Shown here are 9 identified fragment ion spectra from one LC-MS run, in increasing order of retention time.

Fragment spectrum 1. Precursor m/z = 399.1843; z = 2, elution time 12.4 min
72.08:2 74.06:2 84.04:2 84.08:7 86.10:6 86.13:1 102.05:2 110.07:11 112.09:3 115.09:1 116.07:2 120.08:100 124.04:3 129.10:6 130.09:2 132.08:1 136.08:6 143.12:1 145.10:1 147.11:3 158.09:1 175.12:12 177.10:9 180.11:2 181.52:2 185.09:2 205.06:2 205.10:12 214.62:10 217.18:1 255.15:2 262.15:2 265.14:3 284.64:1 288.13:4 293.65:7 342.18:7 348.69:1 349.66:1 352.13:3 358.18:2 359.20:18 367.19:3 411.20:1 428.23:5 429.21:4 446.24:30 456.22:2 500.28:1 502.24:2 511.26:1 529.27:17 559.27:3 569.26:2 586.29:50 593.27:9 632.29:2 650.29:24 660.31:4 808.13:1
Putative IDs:
1) FGM[+15.9949]SPSR - 99%
Peak identities: 120.08 [immonium F], 586.29 [y(6)-CH4SO], 446.24 [y(4)], 650.29 [y(6)], 359.20 [y(3)], 529.27 [y(5)-CH4SO], 175.12 [y(1)], 205.10 [b(2)], 214.62 [y(4)-H2O(2+)], 177.10 [a(2)], 593.27 [y(5)], 342.18 [y(3)-NH3], 428.23 [y(4)-H2O], 288.13 [y(5)-H2O(2+)], 429.21 [y(4)-NH3], 367.19 [prec-CH4SO(2+)], 352.13 [b(3)], 112.09 [immonium R-NH3], 262.15 [y(2)], 205.06 [internal GM[+15.9949]], 185.09 [internal SP], 632.29 [y(6)-H2O], 158.09 [y(1)-NH3]

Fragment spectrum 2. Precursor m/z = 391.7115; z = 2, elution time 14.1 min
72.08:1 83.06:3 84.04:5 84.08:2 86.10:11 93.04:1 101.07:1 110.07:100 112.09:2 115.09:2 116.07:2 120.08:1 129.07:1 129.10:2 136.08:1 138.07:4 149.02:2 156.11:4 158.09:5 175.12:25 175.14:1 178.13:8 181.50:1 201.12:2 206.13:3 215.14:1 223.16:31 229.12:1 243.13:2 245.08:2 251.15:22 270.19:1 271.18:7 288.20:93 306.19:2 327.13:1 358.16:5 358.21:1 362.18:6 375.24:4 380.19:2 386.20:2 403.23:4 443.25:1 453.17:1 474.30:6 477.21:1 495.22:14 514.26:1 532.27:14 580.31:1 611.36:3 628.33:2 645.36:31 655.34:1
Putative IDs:
1) [-17.0265]-QGSAPALR - 90%
Peak identities: 288.20 [y(2)], 175.12 [y(1)], 495.22 [b(6)], 86.10 [immonium L/I], 271.18 [y(2)-NH3], 158.09 [y(1)-NH3], 84.04 [a(1)], 112.09 [immonium R-NH3], 477.21 [b(6)-H2O], 327.13 [b(4)], 101.07 [immonium Q]

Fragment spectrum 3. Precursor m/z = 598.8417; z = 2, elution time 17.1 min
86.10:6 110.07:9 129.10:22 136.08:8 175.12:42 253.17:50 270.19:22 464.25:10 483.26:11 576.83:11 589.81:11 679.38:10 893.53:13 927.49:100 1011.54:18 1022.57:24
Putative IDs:
1) LRPSAATPVER - 90%
Peak identities: 927.49 [y(9)], 253.17 [b(2)-NH3], 175.12 [y(1)], 1022.57 [b(10)], 270.19 [b(2)], 893.53 [b(9)], 483.26 [y(4)-NH3], 679.38 [b(7)-H2O], 464.25 [y(9)(2+)], 86.10 [immonium L/I]

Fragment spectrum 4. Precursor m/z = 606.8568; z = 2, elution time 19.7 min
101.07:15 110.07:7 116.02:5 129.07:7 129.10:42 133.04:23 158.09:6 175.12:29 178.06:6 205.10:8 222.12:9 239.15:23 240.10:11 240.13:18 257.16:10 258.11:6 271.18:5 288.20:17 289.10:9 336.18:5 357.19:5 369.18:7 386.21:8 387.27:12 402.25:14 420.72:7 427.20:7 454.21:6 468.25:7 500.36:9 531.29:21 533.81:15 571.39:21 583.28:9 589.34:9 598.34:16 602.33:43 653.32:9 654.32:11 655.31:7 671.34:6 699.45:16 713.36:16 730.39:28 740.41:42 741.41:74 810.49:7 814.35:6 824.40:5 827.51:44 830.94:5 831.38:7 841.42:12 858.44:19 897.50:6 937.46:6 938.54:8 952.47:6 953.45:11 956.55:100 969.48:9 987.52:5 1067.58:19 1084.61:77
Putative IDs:
1) KQEQQALVLR - 99%
Peak identities: 956.55 [y(8)], 1084.61 [y(9)], 827.51 [y(7)], 175.12 [y(1)], 239.15 [b(2)-H2O], 571.39 [y(5)], 1067.58 [y(9)-NH3], 240.13 [b(2)-NH3], 288.20 [y(2)], 713.36 [b(6)], 699.45 [y(6)], 598.34 [prec-NH3(2+)], 533.81 [y(9)-H2O(2+)], 101.07 [immonium Q], 387.27 [y(3)], 240.10 [internal QE-H2O], 257.16 [b(2)], 500.36 [y(4)], 938.54 [y(8)-H2O], 386.21 [b(3)], 810.49 [y(7)-NH3], 258.11 [internal QE], 158.09 [y(1)-NH3], 271.18 [y(2)-NH3]
Likely co-fragmented peptide: QKEVDAC[+57.0215]QQQAENLR, 3+, precursor 606.29. Ions: 402.25 [y(3)], 531.29 [y(4)], 602.33 [y(5)], 730.39 [y(6)], 858.44 [y(7)]

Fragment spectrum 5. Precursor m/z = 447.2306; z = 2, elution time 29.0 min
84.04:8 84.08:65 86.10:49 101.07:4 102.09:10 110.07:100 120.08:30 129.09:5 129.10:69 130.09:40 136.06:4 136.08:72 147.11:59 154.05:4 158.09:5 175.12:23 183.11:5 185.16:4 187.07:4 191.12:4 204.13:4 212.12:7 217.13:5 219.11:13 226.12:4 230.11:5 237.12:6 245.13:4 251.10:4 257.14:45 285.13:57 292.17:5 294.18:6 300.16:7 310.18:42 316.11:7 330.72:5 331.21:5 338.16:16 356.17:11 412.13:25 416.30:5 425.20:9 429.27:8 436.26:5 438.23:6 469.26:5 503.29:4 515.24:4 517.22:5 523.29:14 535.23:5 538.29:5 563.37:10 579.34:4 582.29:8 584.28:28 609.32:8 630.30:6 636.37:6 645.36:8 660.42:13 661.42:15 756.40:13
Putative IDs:
1) HFALDYK - 99%
Peak identities: 110.07 [immonium H], 136.08 [immonium Y], 129.10 [y(1)-H2O], 84.08 [immonium K-NH3], 147.11 [y(1)], 285.13 [b(2)], 86.10 [immonium L/I], 257.14 [a(2)], 310.18 [y(2)], 130.09 [y(1)-NH3], 120.08 [immonium F], 584.28 [b(5)], 338.16 [b(3)-H2O], 756.40 [y(6)], 219.11 [internal FA], 356.17 [b(3)], 425.20 [y(3)], 609.32 [y(5)], 300.16 [internal ALD], 469.26 [b(4)], 292.17 [y(2)-H2O], 538.29 [y(4)], 191.12 [internal FA-CO]
Likely co-fragmented peptide: KADEAYPFLKR, 3+, precursor 446.58. Ions: 175.12 [y(1)], 416.30 [y(3)], 515.24 [b(5)], 563.37 [y(4)], 660.42 [y(5)]

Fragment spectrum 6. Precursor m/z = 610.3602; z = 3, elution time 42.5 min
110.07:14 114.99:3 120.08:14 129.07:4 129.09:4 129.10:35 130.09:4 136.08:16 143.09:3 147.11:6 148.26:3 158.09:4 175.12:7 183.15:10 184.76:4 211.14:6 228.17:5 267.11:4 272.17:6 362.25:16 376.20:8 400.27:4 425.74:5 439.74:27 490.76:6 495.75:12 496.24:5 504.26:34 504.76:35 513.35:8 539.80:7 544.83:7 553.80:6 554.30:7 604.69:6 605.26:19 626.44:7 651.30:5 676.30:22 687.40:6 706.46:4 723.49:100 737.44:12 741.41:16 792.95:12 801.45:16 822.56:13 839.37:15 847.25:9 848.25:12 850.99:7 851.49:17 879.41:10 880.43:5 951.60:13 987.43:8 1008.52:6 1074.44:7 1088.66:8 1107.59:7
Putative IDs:
1) KVEVEGVHEVPIIKPR - 99%
Peak identities: 723.49 [y(6)], 504.76 [b(9)(2+) M+1], 504.26 [b(9)(2+)], 439.74 [b(8)(2+)], 741.41 [b(7)], 362.25 [y(6)(2+)], 801.45 [y(14)(2+)], 110.07 [immonium H], 822.56 [y(7)], 951.60 [y(8)], 792.95 [y(14)-NH3(2+)], 495.75 [b(9)-NH3(2+)], 513.35 [y(4)], 1088.66 [y(9)], 544.83 [y(9)(2+)], 850.99 [y(15)(2+)], 175.12 [y(1)], 626.44 [y(5)], 554.30 [b(10)(2+) M+1], 604.69 [prec-NH3(3+)], 272.17 [y(2)], 687.40 [y(12)(2+)], 553.80 [b(10)(2+)], 211.14 [b(2)-NH3], 228.17 [b(2)], 706.46 [y(6)-NH3], 400.27 [y(3)], 267.11 [internal HE], 158.09 [y(1)-NH3]

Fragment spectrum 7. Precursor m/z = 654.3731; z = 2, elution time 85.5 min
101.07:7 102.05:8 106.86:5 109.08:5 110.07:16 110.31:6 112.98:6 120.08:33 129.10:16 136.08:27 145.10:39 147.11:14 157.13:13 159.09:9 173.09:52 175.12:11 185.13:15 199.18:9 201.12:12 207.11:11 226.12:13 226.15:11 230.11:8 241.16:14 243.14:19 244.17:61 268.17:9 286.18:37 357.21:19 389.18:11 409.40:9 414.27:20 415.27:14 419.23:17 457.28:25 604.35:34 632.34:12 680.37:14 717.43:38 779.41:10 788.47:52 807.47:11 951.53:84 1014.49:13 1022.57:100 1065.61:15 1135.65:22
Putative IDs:
1) TAIAYALFGGVPK - 99%
Peak identities: 1022.57 [y(10)], 951.53 [y(9)], 244.17 [y(2)], 173.09 [b(2)], 788.47 [y(8)], 145.10 [a(2)], 717.43 [y(7)], 286.18 [b(3)], 604.35 [y(6)], 120.08 [immonium F], 136.08 [immonium Y], 457.28 [y(5)], 1135.65 [y(11)], 357.21 [b(4)], 419.23 [internal AIAY], 129.10 [y(1)-H2O], 185.13 [internal AI], 147.11 [y(1)], 157.13 [internal AI-CO], 226.15 [y(2)-H2O], 268.17 [b(3)-H2O]

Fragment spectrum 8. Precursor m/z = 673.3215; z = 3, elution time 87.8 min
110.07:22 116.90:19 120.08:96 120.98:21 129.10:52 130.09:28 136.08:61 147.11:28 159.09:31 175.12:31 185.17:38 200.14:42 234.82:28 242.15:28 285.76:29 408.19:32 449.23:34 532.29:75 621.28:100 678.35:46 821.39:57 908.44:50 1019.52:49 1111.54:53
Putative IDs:
1) LQDIWSFGYSTVGDSNTK - 90%
Peak identities: 621.28 [y(6)], 120.08 [immonium F], 136.08 [immonium Y], 821.39 [y(8)], 129.10 [y(1)-H2O], 908.44 [y(9)], 449.23 [y(4)], 159.09 [immonium W], 147.11 [y(1)], 242.15 [b(2)], 130.09 [y(1)-NH3]

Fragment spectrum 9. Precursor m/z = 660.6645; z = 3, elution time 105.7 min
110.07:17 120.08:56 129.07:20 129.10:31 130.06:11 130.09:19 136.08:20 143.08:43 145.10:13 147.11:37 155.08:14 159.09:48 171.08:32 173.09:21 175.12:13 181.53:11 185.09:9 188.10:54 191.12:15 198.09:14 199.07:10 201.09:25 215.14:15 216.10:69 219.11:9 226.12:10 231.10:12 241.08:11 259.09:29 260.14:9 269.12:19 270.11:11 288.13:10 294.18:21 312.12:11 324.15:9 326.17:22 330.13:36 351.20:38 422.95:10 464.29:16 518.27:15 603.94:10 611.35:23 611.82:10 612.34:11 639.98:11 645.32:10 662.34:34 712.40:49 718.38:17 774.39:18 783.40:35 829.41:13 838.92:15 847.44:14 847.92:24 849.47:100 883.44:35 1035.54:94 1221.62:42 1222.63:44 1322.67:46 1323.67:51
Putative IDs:
1) NTAEEITWWHTFLGFK - 90%
Peak identities: 849.47 [y(7)], 1035.54 [y(8)], 216.10 [b(2)], 120.08 [immonium F], 188.10 [a(2)], 1323.67 [y(10) M+1], 712.40 [y(6)], 159.09 [immonium W], 1322.67 [y(10)], 1222.63 [y(9) M+1], 1221.62 [y(9)], 351.20 [y(3)], 147.11 [y(1)], 330.13 [internal AEE], 129.10 [y(1)-H2O], 259.09 [internal EE], 201.09 [internal AE], 611.35 [y(5)], 173.09 [internal TA], 294.18 [y(2)], 269.12 [b(3)-H2O], 130.09 [y(1)-NH3], 774.39 [y(12)-NH3(2+)], 110.07 [immonium H], 718.38 [y(11)(2+)], 464.29 [y(4)], 215.14 [internal IT], 518.27 [y(8)(2+)], 838.92 [y(13)-NH3(2+)], 198.09 [b(2)-H2O], 155.08 [internal TA-H2O], 145.10 [internal TA-CO], 231.10 [internal EE-CO], 241.08 [internal EE-H2O], 312.12 [internal AEE-H2O], 270.11 [b(3)-NH3], 199.07 [b(2)-NH3], 288.13 [internal TW], 260.14 [internal TW-CO], 324.15 [internal WH]

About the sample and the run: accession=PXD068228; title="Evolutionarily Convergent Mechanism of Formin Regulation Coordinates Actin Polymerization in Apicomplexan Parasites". The sample derives from Toxoplasma gondii ME49. The study asks how formin 1 (FRM1) in Toxoplasma gondii is positioned at the parasite apex and regulated during the switch from intracellular replication to motility. Proteins bound to beads, likely co-purifying with FRM1, were identified by mass spectrometry; this revealed a complex with a protein methyltransferase. The sample: strain: ME49; extract: in-gel tryptic digest. Peptides were generated by digestion with trypsin. Spectra from Orbitrap Eclipse.